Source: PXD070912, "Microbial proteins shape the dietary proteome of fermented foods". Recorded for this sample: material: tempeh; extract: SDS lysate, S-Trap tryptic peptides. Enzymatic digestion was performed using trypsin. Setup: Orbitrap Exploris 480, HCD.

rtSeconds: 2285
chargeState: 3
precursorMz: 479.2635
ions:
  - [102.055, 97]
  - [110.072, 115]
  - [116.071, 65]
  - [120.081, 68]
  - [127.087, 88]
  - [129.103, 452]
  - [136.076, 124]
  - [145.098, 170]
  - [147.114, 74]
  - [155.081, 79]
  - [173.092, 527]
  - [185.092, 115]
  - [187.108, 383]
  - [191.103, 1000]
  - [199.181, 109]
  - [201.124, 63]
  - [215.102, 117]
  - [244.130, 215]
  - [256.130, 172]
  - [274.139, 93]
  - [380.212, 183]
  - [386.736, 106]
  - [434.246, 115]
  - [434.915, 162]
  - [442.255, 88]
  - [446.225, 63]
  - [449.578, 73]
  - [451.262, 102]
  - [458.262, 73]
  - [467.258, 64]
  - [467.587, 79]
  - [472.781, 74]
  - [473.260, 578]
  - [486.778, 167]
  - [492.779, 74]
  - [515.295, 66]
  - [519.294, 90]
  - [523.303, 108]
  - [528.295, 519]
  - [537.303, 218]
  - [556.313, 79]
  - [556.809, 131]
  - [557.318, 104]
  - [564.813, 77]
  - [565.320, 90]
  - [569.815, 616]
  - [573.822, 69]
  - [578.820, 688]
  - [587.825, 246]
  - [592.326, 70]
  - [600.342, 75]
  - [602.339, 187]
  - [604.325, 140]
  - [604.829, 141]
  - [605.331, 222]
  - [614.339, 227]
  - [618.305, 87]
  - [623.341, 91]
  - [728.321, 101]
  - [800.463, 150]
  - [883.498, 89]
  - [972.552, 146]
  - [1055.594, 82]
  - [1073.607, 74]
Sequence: DVKRTTVTATTATA (high)
Mods: none
Formula: C59H106N18O23
Intensity explained: 58%
Backbone bonds with an ion: 8 of 13
Residues the ladder does not order: D1-V2, K3-T5, T6-V7, T13-A14
Fragment annotation:
173.092	y2-H2O
187.108	a2
191.103	y2
201.124	internal TV
215.102	b2
244.130	y3-H2O
256.130	internal TAT-H2O
274.139	internal TAT
442.255	b8-H2O++
446.225	y5-H2O
451.262	b8++
473.260	precursor-H2O+++
486.778	b9++
528.295	b10-H2O++
537.303	b10++
578.820	b11-H2O++
587.825	b11++
600.342	b5
602.339	y12-H2O++
614.339	b12-H2O++
618.305	y7-H2O
623.341	b12++
800.463	b7
883.498	b8-H2O
972.552	b9
1055.594	b10-H2O
1073.607	b10